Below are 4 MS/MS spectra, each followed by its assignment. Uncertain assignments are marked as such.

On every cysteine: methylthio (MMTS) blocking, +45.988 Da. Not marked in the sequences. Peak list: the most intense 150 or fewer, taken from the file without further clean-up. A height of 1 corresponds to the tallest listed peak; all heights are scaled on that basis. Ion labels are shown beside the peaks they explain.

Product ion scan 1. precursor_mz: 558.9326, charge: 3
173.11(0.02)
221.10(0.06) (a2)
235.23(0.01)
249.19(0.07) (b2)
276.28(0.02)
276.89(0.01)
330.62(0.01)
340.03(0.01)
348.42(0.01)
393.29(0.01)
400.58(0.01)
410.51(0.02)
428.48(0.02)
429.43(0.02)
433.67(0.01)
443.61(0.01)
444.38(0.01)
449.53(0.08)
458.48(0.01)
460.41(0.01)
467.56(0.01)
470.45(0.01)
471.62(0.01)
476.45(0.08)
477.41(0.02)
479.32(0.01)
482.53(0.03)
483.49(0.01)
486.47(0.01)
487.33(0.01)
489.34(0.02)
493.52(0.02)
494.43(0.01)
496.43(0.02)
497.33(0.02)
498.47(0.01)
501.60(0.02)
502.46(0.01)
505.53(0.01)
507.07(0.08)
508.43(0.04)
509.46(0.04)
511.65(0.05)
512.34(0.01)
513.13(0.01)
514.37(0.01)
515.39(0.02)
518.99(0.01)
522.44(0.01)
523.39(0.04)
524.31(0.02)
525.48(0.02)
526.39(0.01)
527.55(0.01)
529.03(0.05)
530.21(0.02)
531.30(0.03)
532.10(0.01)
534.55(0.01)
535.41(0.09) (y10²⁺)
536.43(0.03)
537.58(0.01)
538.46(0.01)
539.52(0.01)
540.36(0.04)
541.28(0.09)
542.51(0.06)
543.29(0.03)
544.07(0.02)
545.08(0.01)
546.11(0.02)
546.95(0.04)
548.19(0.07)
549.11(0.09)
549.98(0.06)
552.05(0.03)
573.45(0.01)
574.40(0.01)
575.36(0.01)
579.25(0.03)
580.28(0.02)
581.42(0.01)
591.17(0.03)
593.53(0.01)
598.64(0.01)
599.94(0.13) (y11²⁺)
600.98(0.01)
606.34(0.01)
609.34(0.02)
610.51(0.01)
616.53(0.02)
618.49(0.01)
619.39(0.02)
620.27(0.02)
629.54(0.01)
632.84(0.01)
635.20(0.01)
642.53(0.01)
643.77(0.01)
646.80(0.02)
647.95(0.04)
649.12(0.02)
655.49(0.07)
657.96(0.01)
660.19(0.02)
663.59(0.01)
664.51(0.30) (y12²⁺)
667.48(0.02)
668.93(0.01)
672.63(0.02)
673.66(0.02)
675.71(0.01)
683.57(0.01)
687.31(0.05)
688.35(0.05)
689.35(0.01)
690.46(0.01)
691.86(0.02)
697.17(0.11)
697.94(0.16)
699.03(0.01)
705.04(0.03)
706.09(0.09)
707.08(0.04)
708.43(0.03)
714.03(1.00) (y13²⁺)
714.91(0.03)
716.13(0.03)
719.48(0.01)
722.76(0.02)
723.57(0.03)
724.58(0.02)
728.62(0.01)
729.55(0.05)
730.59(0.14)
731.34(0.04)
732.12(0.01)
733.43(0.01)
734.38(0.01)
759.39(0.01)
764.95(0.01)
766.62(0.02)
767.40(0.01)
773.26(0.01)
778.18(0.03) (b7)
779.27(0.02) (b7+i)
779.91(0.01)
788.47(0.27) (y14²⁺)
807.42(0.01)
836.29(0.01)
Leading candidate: VCVEEGDSHVSINIK
Confidence in the match: confident
Alternative assignments: none
Molecular formula: C69H115N19O25S2 | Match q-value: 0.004

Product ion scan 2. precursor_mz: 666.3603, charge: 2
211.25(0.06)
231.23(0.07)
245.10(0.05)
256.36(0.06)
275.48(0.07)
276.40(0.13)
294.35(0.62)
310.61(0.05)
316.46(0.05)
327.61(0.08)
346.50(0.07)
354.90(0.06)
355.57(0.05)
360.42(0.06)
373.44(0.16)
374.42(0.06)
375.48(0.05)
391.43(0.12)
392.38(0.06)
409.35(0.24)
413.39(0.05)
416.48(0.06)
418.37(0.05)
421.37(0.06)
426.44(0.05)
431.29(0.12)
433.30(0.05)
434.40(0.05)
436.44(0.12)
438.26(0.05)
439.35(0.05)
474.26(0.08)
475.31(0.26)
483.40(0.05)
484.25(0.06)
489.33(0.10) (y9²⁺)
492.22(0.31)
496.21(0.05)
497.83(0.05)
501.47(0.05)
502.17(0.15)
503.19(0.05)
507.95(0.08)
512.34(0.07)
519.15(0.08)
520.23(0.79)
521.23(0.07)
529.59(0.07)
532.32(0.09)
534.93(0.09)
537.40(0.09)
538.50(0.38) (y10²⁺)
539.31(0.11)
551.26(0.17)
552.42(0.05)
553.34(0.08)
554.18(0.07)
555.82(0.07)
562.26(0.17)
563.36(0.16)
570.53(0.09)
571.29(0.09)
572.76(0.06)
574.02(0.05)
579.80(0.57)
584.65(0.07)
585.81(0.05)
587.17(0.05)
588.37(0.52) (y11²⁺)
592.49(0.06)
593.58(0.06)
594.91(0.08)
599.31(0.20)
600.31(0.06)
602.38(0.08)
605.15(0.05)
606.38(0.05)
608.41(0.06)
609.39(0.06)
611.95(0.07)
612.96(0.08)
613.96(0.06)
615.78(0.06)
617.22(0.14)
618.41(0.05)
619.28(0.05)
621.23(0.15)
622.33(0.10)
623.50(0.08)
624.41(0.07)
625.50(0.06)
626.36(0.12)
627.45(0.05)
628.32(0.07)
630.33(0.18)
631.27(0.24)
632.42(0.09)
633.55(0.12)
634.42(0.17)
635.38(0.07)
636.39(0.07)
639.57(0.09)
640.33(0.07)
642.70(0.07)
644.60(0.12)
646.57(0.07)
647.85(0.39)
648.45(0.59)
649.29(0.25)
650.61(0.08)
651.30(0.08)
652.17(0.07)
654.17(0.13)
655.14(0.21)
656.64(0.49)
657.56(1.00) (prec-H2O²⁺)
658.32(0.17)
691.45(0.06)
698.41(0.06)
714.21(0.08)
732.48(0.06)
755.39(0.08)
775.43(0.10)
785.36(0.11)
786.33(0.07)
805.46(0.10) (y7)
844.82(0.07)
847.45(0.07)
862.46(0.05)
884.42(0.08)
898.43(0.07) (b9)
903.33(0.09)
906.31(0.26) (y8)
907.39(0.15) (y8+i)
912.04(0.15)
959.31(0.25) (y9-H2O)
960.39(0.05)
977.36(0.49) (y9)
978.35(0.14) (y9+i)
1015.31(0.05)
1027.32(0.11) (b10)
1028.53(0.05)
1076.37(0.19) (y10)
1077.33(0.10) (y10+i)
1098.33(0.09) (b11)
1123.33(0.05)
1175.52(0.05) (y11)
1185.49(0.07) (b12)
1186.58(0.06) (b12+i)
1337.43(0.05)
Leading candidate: GVVVATNKEEASK
Confidence in the match: confident
Alternative assignments: none
Molecular formula: C56H98N16O21 | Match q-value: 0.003 | From protein: Trifunctional purine biosynthetic protein adenosine-3 (BEMITA_LOCUS4237, A0A9P0A611) | Residues: 165-177

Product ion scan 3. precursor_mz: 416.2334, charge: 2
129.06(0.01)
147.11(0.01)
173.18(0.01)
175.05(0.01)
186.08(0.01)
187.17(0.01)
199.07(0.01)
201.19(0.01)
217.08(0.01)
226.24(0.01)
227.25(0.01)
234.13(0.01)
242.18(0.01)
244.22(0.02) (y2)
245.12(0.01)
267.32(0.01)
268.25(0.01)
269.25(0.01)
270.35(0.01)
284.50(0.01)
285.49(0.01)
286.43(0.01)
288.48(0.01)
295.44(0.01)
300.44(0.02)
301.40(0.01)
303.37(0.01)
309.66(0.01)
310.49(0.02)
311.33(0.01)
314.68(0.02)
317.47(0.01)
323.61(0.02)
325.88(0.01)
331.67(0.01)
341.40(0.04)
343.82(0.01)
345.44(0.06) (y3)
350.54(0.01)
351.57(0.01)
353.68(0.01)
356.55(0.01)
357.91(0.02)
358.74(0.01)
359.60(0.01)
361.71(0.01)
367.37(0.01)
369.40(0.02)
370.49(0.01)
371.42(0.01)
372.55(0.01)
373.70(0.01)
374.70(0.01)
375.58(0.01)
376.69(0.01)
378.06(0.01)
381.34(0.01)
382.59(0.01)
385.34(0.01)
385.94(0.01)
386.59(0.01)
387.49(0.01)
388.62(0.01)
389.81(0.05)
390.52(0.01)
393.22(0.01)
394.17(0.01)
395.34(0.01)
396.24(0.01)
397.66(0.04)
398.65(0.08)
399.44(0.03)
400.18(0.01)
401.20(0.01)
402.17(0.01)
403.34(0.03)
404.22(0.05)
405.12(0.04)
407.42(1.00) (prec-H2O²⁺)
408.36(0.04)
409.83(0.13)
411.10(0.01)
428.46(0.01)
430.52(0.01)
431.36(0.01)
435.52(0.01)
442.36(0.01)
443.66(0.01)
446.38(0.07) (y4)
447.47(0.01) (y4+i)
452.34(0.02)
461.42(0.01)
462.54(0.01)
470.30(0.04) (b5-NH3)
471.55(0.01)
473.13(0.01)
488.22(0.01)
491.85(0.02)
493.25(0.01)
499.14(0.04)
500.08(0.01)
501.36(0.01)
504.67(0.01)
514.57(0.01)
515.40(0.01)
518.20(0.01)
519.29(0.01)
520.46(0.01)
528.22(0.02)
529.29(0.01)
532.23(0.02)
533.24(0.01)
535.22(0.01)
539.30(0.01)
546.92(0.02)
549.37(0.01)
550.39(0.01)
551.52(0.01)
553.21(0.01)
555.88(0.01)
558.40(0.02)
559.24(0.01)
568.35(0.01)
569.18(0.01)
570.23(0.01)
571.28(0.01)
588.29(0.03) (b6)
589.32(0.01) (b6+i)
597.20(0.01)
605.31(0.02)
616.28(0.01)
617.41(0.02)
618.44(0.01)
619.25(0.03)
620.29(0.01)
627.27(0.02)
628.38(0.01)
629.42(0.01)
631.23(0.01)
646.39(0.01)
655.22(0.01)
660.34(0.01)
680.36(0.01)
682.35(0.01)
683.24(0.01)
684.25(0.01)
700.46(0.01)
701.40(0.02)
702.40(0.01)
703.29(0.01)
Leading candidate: QGSITTPK
Confidence in the match: likely
Alternative assignments: none

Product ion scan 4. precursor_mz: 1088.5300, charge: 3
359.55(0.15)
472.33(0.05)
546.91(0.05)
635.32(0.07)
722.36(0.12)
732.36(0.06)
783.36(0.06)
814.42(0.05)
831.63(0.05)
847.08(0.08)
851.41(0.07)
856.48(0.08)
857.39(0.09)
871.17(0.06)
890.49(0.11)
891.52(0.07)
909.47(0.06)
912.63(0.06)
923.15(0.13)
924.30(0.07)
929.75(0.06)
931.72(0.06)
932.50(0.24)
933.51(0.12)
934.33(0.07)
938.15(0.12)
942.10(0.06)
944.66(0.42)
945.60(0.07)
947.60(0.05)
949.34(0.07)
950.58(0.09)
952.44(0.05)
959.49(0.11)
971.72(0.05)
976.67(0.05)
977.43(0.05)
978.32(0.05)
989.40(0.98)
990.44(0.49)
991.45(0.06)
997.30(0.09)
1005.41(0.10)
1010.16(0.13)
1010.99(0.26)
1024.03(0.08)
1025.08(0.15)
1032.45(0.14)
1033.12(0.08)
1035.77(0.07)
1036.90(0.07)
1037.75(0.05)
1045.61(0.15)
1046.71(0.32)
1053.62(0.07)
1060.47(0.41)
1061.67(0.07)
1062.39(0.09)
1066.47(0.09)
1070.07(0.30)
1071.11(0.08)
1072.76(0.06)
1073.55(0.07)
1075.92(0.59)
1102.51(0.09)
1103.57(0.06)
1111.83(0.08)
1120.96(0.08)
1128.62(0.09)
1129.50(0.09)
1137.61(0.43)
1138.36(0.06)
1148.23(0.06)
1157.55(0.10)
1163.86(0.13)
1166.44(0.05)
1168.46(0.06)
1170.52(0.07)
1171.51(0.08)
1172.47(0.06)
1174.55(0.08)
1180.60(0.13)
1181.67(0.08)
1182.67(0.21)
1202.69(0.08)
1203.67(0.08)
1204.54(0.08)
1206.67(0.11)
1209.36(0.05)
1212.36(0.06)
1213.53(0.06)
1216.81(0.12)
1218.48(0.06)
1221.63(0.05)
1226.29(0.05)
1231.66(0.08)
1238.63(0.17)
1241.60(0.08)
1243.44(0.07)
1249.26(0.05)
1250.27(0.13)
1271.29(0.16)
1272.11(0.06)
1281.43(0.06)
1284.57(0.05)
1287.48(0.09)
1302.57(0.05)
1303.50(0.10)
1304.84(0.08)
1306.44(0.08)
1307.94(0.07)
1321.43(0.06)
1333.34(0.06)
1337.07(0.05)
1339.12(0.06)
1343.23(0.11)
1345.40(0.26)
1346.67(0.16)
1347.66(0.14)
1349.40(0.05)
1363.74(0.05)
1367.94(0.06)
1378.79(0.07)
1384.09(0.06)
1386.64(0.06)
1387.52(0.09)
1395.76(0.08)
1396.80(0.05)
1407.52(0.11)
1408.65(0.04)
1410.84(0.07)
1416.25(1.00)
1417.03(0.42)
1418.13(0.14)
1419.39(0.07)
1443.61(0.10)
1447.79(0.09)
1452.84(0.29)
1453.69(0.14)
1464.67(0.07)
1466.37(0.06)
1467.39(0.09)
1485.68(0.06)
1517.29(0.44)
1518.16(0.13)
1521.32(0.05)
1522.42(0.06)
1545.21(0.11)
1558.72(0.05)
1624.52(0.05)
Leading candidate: unknown

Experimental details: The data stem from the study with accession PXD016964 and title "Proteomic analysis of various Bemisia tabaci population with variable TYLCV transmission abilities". Origin (species): Bemisia tabaci. Digest: trypsin. Tandem mass spectra were obtained on LTQ Orbitrap Velos. Fragments were measured at unit resolution, so match them within 0.5 m/z.